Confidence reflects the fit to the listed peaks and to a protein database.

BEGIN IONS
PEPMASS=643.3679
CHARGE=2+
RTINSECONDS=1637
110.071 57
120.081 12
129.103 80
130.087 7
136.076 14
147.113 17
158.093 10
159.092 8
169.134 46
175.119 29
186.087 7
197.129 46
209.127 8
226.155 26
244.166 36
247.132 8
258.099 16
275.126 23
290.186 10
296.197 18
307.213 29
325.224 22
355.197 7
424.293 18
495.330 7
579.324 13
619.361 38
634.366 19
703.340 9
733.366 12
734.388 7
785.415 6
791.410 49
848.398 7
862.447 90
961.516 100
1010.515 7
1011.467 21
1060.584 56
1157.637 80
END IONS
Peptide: KPVVAGDTLVMR
Probability: 99%
Lower-ranked matches: none close
Mods: none; Elemental formula: C56H100N16O16S; Calculated mass: 1284.7224 Da; Precursor error: -0.9 ppm; Matched intensity: 66%; Bond coverage: 8 of 11; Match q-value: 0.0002
What each peak is:
  158.093 y1-NH3
  169.134 internal-PV-CO
  175.119 y1
  197.129 internal-PV
  209.127 b2-NH3
  226.155 b2
  296.197 internal-PVV
  307.213 b3-H2O
  325.224 b3
  424.293 b4
  495.330 b5
  579.324 y11++
  619.361 y5
  634.366 parent-H2O++
  734.388 y6
  791.410 y7
  862.447 y8
  961.516 y9
  1060.584 y10
  1157.637 y11

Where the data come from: The protease here was trypsin. The spectra were recorded with HCD fragmentation.